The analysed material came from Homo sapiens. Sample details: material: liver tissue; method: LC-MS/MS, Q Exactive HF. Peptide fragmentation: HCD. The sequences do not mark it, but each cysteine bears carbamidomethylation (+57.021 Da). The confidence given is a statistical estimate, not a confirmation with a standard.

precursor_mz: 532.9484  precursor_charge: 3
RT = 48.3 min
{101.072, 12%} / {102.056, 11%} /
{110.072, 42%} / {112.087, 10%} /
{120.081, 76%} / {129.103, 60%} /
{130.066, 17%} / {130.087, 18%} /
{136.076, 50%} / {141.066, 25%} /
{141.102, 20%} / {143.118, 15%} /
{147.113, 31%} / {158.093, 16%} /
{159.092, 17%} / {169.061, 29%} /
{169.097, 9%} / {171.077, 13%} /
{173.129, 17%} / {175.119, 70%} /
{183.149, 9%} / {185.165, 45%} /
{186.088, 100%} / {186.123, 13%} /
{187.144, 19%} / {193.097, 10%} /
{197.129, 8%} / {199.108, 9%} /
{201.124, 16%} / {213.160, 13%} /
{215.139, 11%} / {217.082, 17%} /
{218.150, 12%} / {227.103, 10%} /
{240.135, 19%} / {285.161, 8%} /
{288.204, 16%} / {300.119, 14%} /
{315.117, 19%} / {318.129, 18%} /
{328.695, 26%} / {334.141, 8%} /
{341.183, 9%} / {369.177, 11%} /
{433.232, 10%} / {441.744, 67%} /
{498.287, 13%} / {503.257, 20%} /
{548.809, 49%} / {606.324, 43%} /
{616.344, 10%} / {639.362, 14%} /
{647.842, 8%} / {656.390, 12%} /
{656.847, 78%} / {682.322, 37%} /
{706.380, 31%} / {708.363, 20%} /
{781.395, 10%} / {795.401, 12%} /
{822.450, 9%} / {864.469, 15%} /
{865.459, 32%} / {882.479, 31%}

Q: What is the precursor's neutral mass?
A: Multiplying (m/z − 1.00728) by 3 gives a neutral mass of 1595.823 Da.

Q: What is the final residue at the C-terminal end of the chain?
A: The residue is arginine (R).

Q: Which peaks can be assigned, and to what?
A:
y1 +R	175.119
y5	656.390
y5++	328.695
y7 +PE	882.479
y7++	441.744
y8++ +I	498.287
y9++ +T	548.809
y10++ +D	606.324
y11++ +T	656.847
y12++ +V	706.380
b2 +AN	186.088
y5-NH3	639.362
y7-H2O	864.469
y7-NH3	865.459
y7-NH3++	433.232
y11-H2O++	647.842
b2-NH3	169.061
b4-NH3	369.177
a2	158.093
VT-CO internal	173.129
TI-CO internal	187.144
TI-H2O internal	197.129
PE-CO internal	199.108
VT internal	201.124
TI internal	215.139
TD internal	217.082
PE internal	227.103
TDT-H2O internal	300.119
TDT internal	318.129
PEPLRD internal	708.363
E immonium	102.056
R-NH3 immonium	112.087

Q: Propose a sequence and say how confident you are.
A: ANVTDTIPEPLRDR
How sure: 0.99
Could also be: nothing close